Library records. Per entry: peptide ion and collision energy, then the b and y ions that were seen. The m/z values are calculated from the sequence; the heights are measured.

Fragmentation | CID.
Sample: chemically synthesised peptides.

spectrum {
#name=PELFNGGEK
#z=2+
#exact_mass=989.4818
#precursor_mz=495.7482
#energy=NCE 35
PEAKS
(147.113, 1) y1
(195.603, 1) y4²⁺
(227.103, 38) b2
(252.624, 1) y5²⁺
(276.155, 1) y2
(326.158, 1) y6²⁺
(333.177, 2) y3
(340.187, 17) b3
(390.198, 5) y4
(447.222, 1) y8²⁺
(487.255, 23) b4
(504.241, 9) y5
(601.298, 1) b5
(651.310, 36) y6
(658.320, 1) b6
(715.341, 2) b7
(764.394, 100) y7
(844.384, 4) b8
(893.436, 20) y8
}

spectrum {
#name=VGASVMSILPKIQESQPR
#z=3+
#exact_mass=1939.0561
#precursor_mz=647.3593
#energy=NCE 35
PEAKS
(228.134, 1) b3
(244.135, 1) y4²⁺
(272.172, 1) y2
(315.166, 2) b4
(372.685, 1) y6²⁺
(400.230, 1) y3
(414.235, 4) b5
(429.227, 1) y7²⁺
(487.262, 2) y4
(493.275, 1) y8²⁺
(542.315, 46) b11²⁺
(545.275, 3) b6
(598.343, 18) y10²⁺
(598.857, 16) b12²⁺
(616.305, 3) y5
(632.307, 1) b7
(654.885, 11) y11²⁺
(662.886, 1) b13²⁺
(698.401, 28) y12²⁺
(727.408, 5) b14²⁺
(744.363, 2) y6
(745.391, 3) b8
(763.922, 100) y13²⁺
(770.924, 1) b15²⁺
(813.456, 21) y14²⁺
(834.953, 2) b16²⁺
(856.972, 25) y15²⁺
(857.448, 25) y7
(858.475, 13) b9
(883.479, 1) b17²⁺
(892.490, 15) y16²⁺
(921.001, 21) y17²⁺
(955.528, 1) b10
(985.543, 1) y8
(1082.595, 2) y9
(1083.623, 1) b11
(1195.679, 1) y10
(1196.707, 1) b12
(1308.763, 1) y11
(1324.766, 1) b13
(1395.795, 1) y12
}

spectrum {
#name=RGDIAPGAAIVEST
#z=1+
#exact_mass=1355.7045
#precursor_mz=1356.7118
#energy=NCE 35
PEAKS
(442.241, 6) b4
(513.278, 8) b5
(548.293, 1) y5
(610.331, 1) b6
(667.352, 4) b7
(690.367, 1) y7
(738.389, 3) b8
(747.388, 1) y8
(809.426, 5) b9
(844.441, 12) y9
(915.478, 3) y10
(922.510, 8) b10
(1021.579, 10) b11
(1028.562, 3) y11
(1143.589, 1) y12
(1150.621, 100) b12
(1200.611, 1) y13
(1237.654, 31) b13
}

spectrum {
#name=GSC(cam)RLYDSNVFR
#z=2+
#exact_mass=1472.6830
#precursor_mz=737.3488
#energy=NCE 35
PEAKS
(305.091, 2) b3
(322.187, 1) y2
(369.174, 1) b6²⁺
(369.182, 1) y6²⁺
(421.256, 1) y3
(426.687, 1) b7²⁺
(461.193, 3) b4
(470.203, 1) b8²⁺
(527.225, 1) b9²⁺
(535.299, 7) y4
(574.277, 1) b5
(576.759, 1) b10²⁺
(585.307, 2) y9²⁺
(622.331, 100) y5
(650.293, 1) b11²⁺
(665.322, 3) y10²⁺
(737.340, 1) b6
(737.358, 1) y6
(852.367, 82) b7
(900.421, 8) y7
(939.399, 2) b8
(1013.505, 13) y8
(1053.442, 3) b9
(1152.510, 6) b10
(1169.606, 1) y9
(1299.579, 8) b11
(1329.637, 1) y10
}

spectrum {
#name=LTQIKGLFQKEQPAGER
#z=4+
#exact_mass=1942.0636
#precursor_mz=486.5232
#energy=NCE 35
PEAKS
(152.584, 8) y2²⁺
(175.119, 1) y1
(215.139, 3) b2
(216.614, 6) y4²⁺
(305.495, 1) y8³⁺
(321.203, 2) b6²⁺
(329.169, 1) y6²⁺
(377.745, 2) b7²⁺
(386.573, 2) b10³⁺
(393.691, 1) y7²⁺
(434.898, 2) y11³⁺
(451.279, 3) b8²⁺
(457.738, 15) y8²⁺
(472.273, 8) b12³⁺
(496.604, 11) y13³⁺
(504.624, 12) b13³⁺
(521.767, 1) y9²⁺
(529.273, 100) y5
(534.298, 59) y14³⁺
(584.377, 9) b5
(595.302, 29) y10²⁺
(610.667, 2) y16³⁺
(641.398, 4) b6
(643.877, 6) b11²⁺
(651.844, 7) y11²⁺
(657.331, 9) y6
(680.354, 19) y12²⁺
(707.906, 18) b12²⁺
(744.402, 11) y13²⁺
(754.482, 7) b7
(756.433, 1) b13²⁺
(786.374, 7) y7
(791.951, 1) b14²⁺
(800.944, 2) y14²⁺
(820.462, 1) b15²⁺
(901.551, 1) b8
(914.469, 1) y8
(915.497, 1) y16²⁺
(1029.609, 1) b9
(1042.528, 1) y9
(1189.596, 1) y10
(1286.747, 1) b11
(1302.680, 1) y11
}

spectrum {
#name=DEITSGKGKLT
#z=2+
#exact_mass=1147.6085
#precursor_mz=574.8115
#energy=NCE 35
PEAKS
(233.150, 4) y2
(245.077, 13) b2
(302.195, 2) y6²⁺
(358.161, 6) b3
(361.245, 1) y3
(366.182, 1) b7²⁺
(396.235, 3) y8²⁺
(418.266, 4) y4
(452.777, 13) y9²⁺
(458.740, 16) b9²⁺
(459.209, 8) b4
(515.282, 100) b10²⁺
(517.298, 31) y10²⁺
(546.241, 25) b5
(546.361, 25) y5
(603.262, 7) b6
(603.382, 7) y6
(690.414, 12) y7
(731.357, 11) b7
(788.378, 7) b8
(791.462, 18) y8
(904.546, 5) y9
(916.473, 19) b9
(1029.557, 11) b10
(1033.589, 1) y10
}

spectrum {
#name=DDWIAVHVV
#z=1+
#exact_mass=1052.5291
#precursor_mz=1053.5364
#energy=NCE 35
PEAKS
(354.214, 8) y3
(417.140, 1) b3
(453.282, 2) y4
(524.319, 4) y5
(530.225, 2) b4
(601.262, 8) b5
(637.403, 1) y6
(700.330, 12) b6
(823.482, 15) y7
(837.389, 51) b7
(936.457, 100) b8
(938.509, 5) y8
}

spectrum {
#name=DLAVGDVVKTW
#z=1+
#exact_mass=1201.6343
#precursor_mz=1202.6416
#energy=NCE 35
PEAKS
(399.224, 5) b4
(434.240, 10) y3
(456.245, 2) b5
(533.308, 10) y4
(571.272, 10) b6
(632.377, 6) y5
(670.341, 35) b7
(747.404, 1) y6
(769.409, 32) b8
(804.425, 8) y7
(897.504, 5) b9
(903.493, 7) y8
(974.531, 7) y9
(998.552, 100) b10
(1087.615, 20) y10
}

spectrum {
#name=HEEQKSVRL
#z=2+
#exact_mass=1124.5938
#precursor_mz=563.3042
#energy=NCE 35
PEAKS
(262.609, 1) b4²⁺
(267.109, 46) b2
(288.203, 5) y2
(365.732, 3) y6²⁺
(370.172, 1) b6²⁺
(387.271, 6) y3
(396.151, 12) b3
(430.253, 3) y7²⁺
(474.303, 39) y4
(494.775, 45) y8²⁺
(497.757, 52) b8²⁺
(524.210, 16) b4
(602.398, 19) y5
(652.305, 10) b5
(730.457, 39) y6
(739.337, 2) b6
(838.405, 3) b7
(859.500, 100) y7
(988.542, 31) y8
}